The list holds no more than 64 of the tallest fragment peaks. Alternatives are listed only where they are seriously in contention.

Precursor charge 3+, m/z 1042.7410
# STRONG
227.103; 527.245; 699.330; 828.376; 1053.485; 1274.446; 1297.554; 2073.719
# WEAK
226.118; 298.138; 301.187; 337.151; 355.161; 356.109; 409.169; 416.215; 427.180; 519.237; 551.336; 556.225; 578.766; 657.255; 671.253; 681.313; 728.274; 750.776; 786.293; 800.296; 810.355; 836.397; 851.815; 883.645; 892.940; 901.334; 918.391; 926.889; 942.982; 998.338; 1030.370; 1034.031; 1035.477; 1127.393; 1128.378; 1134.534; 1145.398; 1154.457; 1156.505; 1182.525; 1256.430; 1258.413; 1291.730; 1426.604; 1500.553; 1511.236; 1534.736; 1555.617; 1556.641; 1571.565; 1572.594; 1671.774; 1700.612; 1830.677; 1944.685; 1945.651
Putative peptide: FENHEEDEDEPEAEEDEPQEPGEDGPK
Probability: 99%
Elemental formula: C128H180N32O60
Calculated mass: 3125.2018 Da
Mass error: -0.2 ppm
Explained intensity: 87%
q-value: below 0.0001
Taxon: Paracoccus denitrificans
Measured neutral mass: 3125.201 Da
Residues the ladder does not order: F1-E5, P11-E12, P18-Q19, P21-E23, G25-K27
Fragment matches: 301.187 [y3], 416.215 [y4], 699.330 [y7], 828.376 [y8], 1053.485 [y10], 527.245 [y10^2], 1182.525 [y11], 1297.554 [y12], 1426.604 [y13], 1555.617 [y14], 926.889 [y17^2], 657.255 [b5], 786.293 [b6], 901.334 [b7], 1030.370 [b8], 1145.398 [b9], 1274.446 [b10], 1500.553 [b12], 750.776 [b12^2], 1571.565 [b13], 1700.612 [b14], 1944.685 [b16], 2073.719 [b17], 681.313 [y7-H2O], 810.355 [y8-H2O], 1035.477 [y10-H2O], 918.391 [y17-NH3^2], 1127.393 [b9-H2O], 1128.378 [b9-NH3], 1256.430 [b10-H2O], 226.118 [internal-PQ], 227.103 [internal-EP], 298.138 [internal-PEA], 337.151 [internal-EPQ-H2O], 355.161 [internal-EPQ], 427.180 [internal-EPEA], 556.225 [internal-PEAEE], 671.253 [internal-PEAEED]

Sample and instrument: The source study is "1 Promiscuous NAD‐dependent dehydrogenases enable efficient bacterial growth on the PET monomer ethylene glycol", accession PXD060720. Taxon: Paracoccus denitrificans SD1. Conditions of this sample: material: cells. enzyme=trypsin. Tandem mass spectra were obtained on Orbitrap Exploris 480 by means of HCD fragmentation.